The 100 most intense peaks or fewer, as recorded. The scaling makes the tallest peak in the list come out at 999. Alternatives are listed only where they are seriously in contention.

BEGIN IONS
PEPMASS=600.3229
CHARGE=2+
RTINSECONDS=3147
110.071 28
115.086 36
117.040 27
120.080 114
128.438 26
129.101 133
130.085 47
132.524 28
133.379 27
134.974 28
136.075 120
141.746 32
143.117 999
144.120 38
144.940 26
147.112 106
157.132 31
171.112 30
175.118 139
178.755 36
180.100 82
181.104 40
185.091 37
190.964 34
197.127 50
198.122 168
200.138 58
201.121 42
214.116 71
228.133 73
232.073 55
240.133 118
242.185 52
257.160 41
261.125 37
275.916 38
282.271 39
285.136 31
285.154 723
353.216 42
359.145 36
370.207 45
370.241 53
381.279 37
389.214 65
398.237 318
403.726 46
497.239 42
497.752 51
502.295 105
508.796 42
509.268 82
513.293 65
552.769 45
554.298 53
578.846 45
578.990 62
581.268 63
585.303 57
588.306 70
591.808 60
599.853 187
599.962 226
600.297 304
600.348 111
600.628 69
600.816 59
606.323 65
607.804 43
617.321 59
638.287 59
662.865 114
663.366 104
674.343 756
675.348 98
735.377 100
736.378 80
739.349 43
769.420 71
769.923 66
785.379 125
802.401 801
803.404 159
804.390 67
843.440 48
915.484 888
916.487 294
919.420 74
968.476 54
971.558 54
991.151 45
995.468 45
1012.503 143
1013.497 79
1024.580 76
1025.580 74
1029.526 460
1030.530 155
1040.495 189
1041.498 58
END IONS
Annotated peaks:
- y1, 175.12
- y3, 389.21
- y4, 502.30
- y5, 617.32
- y6, 674.34
- y7, 802.40
- y8, 915.48
- y9, 1029.53
- b1, 171.11
- b2, 285.15
- b3, 398.24
- y7-NH3, 785.38
- y9-NH3, 1012.50
- b4-NH3, 509.27
- a1, 143.12
- a2, 257.16
- a3, 370.24
- precursor-NH3++, 591.81
- internal-NL-CO, 200.14
- internal-NL, 228.13
- a1 13C, 144.12
- y6 13C, 675.35
- y7 13C, 803.40
- y8 13C, 916.49
- y9 13C, 1030.53
Likeliest peptide: (cam)-INLQGDIVDR, probability 0.85 or other, probability 0.15
Mods: carbamidomethylation on the N-terminus
Chemical formula: C50H86N16O18
Precursor error: +0.5 ppm
Matched intensity: 57%
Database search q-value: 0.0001
Precursor neutral mass: 1198.631 Da

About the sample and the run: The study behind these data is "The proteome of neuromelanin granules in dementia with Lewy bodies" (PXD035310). The analysed material came from Homo sapiens. Exploratory study of the proteome of neuromelanin granules and the surrounding substantia nigra tissue, isolated by laser microdissection from post-mortem brains of dementia with Lewy bodies cases and healthy controls. Global label-free data-dependent proteomics was validated by targeted parallel reaction monitoring. Peptides were generated by digestion with trypsin. Fragmentation: HCD; instrument: Orbitrap Fusion Lumos.